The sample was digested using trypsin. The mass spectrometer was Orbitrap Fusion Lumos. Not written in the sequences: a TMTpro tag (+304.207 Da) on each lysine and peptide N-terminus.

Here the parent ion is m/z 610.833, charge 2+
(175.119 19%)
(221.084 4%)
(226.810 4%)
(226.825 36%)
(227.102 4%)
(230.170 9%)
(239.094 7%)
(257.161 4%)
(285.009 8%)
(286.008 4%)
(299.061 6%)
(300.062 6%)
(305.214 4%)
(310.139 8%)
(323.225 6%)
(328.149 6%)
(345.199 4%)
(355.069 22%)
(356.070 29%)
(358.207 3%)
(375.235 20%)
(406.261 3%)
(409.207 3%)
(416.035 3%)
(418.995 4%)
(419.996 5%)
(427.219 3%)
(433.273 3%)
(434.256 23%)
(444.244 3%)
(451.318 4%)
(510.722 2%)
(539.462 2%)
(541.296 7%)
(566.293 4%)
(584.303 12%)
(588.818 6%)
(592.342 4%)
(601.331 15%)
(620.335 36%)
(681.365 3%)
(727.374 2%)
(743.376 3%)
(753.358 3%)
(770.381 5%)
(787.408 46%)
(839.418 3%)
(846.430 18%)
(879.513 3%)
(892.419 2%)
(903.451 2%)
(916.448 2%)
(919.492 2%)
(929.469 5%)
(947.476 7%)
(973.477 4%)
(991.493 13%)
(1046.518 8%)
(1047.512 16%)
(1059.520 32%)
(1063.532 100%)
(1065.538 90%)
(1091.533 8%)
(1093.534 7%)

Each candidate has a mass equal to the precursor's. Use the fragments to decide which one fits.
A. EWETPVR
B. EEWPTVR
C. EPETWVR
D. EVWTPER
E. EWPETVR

E
Matched b and y ions per candidate: 6 for A, 6 for B, 4 for C, 3 for D and 8 for E.

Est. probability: 95%
Peak assignments: y1 175.119; y2-NH3 257.161; intact tag 305.214; PET-H2O internal 310.139; PET internal 328.149; y3-NH3 358.207; y3 375.235; a1 406.261; PETV internal 427.219; b1 434.256; y5-NH3 584.303; a2 592.342; y5 601.331; b2 620.335; y6-NH3 770.381; y6 787.408; b4 846.430; b5-H2O 929.469; b5 947.476